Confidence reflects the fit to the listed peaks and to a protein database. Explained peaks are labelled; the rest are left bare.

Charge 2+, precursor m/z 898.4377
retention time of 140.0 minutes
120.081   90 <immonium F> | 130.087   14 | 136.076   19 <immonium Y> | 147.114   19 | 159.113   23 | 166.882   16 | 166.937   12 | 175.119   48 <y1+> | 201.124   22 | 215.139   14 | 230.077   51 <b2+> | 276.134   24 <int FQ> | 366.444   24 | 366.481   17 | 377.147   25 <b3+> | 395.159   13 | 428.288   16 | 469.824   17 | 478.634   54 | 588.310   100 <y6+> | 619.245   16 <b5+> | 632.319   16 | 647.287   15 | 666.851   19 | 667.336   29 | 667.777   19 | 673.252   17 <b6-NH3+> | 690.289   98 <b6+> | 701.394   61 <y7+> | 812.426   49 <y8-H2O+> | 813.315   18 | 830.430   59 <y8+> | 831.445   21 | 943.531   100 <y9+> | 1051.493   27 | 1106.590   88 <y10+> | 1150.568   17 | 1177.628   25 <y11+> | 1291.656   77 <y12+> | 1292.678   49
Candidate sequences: {"[+43.0058]-DAFQNAYLELGGLGER": 0.99}
Molecular formula: C78H118N22O27; Precursor error: +4.0 ppm; Matched intensity: 66%; Cleavages seen: 10 of 15; Neutral mass: 1794.861 Da

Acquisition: Sampled organism(s): Homo sapiens. Conditions of this sample: run type: fraction series; strain: HEK293; material: cells; dose: 25 µg peptide; fraction: 01. Enzyme: trypsin. Precursor fragmentation: HCD.